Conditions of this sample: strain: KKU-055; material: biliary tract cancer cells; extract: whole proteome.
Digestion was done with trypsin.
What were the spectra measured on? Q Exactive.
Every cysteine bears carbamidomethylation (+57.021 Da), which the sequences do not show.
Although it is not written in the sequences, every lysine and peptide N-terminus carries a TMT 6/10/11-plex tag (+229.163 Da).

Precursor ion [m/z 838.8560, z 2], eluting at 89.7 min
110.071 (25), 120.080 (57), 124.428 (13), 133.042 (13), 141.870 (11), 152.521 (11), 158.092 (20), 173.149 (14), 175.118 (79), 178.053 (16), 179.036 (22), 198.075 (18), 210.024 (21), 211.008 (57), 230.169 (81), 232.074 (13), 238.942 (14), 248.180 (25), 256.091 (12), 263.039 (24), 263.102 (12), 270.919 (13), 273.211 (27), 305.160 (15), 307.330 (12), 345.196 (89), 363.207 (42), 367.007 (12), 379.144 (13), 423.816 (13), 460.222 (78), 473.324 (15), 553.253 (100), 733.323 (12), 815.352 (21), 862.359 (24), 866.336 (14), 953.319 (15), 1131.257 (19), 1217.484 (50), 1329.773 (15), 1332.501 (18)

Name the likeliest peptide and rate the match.
* N[Deamidated]N[Deamidated]SGEEFDCAFR, probability 0.99

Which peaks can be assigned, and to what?
175.12 y(1), 553.25 y(4), 815.35 y(6), 1217.48 y(10), 1332.50 y(11), 345.20 b(1), 460.22 b(2), 733.32 b(5), 862.36 b(6), 158.09 y(1)-NH3, 305.16 y(2)-NH3, 232.07 int CA, 263.10 int FD, 379.14 int CAF, 120.08 immonium F, 133.04 immonium C(cam), 230.17 tag ion